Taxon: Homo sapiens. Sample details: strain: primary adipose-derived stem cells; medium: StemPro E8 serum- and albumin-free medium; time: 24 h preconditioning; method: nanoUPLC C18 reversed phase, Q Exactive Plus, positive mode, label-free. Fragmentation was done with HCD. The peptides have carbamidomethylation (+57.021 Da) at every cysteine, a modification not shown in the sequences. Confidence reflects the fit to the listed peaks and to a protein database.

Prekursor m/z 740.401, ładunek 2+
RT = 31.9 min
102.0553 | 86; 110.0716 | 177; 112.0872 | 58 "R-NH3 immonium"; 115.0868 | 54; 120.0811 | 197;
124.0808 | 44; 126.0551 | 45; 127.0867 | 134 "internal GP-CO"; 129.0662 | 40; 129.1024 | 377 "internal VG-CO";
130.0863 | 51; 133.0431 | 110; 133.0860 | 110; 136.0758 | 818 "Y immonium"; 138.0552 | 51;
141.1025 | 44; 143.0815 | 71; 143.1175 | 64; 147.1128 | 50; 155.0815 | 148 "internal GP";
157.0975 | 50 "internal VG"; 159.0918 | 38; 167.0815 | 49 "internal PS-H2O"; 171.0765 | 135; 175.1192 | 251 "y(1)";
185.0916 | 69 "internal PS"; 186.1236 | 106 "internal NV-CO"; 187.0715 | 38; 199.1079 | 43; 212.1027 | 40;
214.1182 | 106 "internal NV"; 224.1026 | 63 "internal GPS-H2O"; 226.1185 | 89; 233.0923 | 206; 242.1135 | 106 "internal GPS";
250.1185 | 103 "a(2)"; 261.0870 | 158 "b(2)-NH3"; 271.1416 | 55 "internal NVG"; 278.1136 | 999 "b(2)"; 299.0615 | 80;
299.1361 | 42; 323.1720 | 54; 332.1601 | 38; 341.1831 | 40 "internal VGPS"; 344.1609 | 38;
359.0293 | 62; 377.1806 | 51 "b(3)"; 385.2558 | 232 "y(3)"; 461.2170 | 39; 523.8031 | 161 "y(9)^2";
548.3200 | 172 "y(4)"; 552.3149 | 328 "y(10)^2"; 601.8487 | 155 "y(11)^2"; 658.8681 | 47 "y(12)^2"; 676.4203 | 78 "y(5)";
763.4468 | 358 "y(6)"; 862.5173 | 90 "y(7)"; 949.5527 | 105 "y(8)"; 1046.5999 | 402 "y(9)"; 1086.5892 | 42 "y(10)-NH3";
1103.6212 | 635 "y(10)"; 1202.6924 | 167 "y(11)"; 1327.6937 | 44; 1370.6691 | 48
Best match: YNVGPSVSKYPLR
Match probability: 99%
Modified residues: none
Theoretical neutral mass: 1478.7882 Da
Species: Homo sapiens
Neutral mass: 1478.787 Da
Order taken from the database: P11-L12